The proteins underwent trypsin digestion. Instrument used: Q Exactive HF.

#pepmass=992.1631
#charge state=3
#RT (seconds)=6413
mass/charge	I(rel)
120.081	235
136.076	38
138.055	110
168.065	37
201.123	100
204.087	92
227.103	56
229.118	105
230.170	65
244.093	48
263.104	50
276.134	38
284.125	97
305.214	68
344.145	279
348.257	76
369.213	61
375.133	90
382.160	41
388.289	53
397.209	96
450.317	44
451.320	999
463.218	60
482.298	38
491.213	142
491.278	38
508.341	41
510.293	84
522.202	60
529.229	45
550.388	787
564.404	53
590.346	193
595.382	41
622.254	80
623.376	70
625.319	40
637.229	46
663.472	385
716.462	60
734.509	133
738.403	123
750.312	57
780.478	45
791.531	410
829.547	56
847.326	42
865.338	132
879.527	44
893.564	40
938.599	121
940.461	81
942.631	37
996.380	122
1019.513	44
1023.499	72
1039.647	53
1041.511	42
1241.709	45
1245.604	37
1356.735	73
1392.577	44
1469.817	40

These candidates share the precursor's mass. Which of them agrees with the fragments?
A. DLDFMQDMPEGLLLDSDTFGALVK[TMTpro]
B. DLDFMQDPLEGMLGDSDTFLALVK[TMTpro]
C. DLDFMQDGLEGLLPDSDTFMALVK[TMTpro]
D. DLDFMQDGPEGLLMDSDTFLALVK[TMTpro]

It's A: DLDFMQDMPEGLLLDSDTFGALVK[TMTpro]. Counting the matched b and y ions gives 18 for A, 12 for B, 10 for C and 10 for D.

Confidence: near certain
Fragment matches:
  120.081 imm(F)
  201.123 a2
  227.103 int PE
  229.118 b2
  244.093 int QD
  263.104 int DF
  276.134 int FGA
  284.125 int PEG
  305.214 whole tag
  344.145 b3
  375.133 int MQD
  397.209 int PEGL
  451.320 y1
  463.218 a4
  491.213 b4
  510.293 int PEGLL
  522.202 int DFMQ
  550.388 y2
  622.254 b5
  623.376 int PEGLLL
  663.472 y3
  734.509 y4
  750.312 b6
  791.531 y5
  847.326 b7-H2O
  865.338 b7
  938.599 y6
  996.380 b8
  1039.647 y7
  1241.709 y9
  1356.735 y10
  1392.577 b12
  1469.817 y11